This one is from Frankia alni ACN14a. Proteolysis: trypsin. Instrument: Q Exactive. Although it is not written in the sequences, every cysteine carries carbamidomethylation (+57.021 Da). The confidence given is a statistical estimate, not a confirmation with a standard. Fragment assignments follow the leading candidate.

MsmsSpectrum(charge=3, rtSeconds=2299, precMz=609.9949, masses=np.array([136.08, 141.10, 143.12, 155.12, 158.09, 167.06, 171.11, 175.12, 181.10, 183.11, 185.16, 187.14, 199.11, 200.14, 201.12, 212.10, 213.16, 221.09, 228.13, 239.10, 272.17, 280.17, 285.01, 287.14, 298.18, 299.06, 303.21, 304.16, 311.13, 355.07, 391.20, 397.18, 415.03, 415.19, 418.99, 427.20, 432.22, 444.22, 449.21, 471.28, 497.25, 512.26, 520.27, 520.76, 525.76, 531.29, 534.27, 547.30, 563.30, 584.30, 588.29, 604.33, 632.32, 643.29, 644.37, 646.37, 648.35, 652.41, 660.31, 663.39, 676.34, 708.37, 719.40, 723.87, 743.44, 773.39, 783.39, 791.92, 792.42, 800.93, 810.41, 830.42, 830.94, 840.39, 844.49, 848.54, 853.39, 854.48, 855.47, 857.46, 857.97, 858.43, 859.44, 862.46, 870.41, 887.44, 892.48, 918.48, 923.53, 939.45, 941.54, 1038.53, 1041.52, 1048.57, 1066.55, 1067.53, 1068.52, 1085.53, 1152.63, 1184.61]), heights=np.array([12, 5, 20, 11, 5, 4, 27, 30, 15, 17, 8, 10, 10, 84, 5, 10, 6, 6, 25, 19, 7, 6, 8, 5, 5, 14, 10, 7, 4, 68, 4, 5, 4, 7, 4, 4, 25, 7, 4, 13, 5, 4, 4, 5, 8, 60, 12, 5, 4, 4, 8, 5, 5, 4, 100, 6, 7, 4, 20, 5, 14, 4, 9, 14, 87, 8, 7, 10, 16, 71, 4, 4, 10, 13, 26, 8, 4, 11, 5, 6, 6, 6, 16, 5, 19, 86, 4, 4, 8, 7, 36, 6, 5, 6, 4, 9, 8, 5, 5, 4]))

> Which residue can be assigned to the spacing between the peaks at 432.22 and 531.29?
They sit 99.07 apart, and that matches valine (V) (residue mass 99.07).

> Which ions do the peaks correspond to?
175.12: y1; 304.16: y2; 432.22: y3; 531.29: y4; 644.37: y5; 743.44: y6; 844.49: y7; 941.54: y8; 471.28: y8++; 1152.63: y10; 719.40: y12++; 800.93: y13++; 228.13: b2; 391.20: b3; 547.30: b4; 676.34: b5; 773.39: b6; 887.44: b7; 444.22: b7++; 1085.53: b9; 1184.61: b10; 158.09: y1-NH3; 287.14: y2-NH3; 415.19: y3-NH3; 923.53: y8-H2O; 791.92: y13-H2O++; 792.42: y13-NH3++; 870.41: b7-NH3; 1067.53: b9-H2O; 1068.52: b9-NH3; 534.27: b9-H2O++; 200.14: a2; 648.35: a5; 171.11: int PT-CO; 181.10: int PT-H2O; 183.11: int TV-H2O; 185.16: int VL-CO; 199.11: int PT; 201.12: int TV; 212.10: int PN; 213.16: int VL; 280.17: int PTV-H2O; 298.18: int PTV; 449.21: int YRE; 497.25: int REPN; 136.08: immonium Y

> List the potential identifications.
NLYREPNPTVLVQER
P(correct): 0.99
Alternative assignments: none found

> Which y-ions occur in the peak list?
y1, y2, y3, y4, y5, y6, y7, y8, y10, y12 and y13.